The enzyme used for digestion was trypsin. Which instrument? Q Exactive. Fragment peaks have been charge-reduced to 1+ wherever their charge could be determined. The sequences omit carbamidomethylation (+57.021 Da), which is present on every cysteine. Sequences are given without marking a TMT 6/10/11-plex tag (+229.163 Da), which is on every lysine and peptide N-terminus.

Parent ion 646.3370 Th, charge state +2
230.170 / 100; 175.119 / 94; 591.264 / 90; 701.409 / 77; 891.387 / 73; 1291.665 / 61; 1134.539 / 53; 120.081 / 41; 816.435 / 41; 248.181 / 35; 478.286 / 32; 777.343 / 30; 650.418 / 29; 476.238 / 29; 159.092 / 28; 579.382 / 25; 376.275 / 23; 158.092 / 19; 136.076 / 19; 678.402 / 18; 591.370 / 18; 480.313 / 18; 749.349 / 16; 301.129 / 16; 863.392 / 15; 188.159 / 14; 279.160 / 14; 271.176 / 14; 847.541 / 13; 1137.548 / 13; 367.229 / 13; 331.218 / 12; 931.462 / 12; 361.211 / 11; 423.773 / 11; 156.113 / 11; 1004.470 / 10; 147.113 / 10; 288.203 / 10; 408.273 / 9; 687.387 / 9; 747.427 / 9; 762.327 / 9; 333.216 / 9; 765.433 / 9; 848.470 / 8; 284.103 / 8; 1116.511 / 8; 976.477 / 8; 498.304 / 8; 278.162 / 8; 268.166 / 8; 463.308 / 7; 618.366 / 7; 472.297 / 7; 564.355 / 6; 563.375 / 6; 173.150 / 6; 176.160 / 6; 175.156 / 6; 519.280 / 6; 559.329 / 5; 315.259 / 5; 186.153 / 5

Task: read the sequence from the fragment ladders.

The precursor is at m/z 646.3370, its charge is 2+, and its neutral mass is 1290.659 Da.

y series from the C-terminal end, starting value H2O + H+ (19.018):
y1 175.119: +156.101 = R
y2 288.203: +113.084 = L/I
y(n) 701.409: +413.206 = residues not identified by this step
y(n) 816.435: +115.026 = D
y(n) 931.462: +115.027 = D
Subtracting the last y ion from MH+: 360.20 = M with the terminal +229.16

b ladder (N-terminus first), start = proton (1.007):
b1 361.211: +360.204 = M with the terminal +229.16
b2 476.238: +115.027 = D
b3 591.264: +115.026 = D
b4 777.343: +186.079 = W
b5 891.387: +114.044 = N
b6 1004.470: +113.083 = L/I
MH+ less water exceeds the last b ion by 269.19, corresponding to a mass that would fit L/I + R

The spectrum matches MDDWNILR, whose calculated mass is 1290.659 Da. Note that the steps do not separate L from I.

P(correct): 99%
Marked peaks: [(175.12, "y1 +R"), (288.20, "y2 +L"), (701.41, "y5 +WNI"), (816.44, "y6 +D"), (931.46, "y7 +D"), (361.21, "b1 +M"), (476.24, "b2 +D"), (591.26, "b3 +D"), (777.34, "b4 +W"), (891.39, "b5 +N"), (1004.47, "b6 +I"), (158.09, "y1-17"), (271.18, "y2-17"), (498.30, "y4-17"), (333.22, "a1"), (749.35, "a4"), (863.39, "a5"), (976.48, "a6"), (1291.67, "precursor"), (301.13, "internal WN"), (159.09, "immonium W"), (230.17, "cleaved tag")]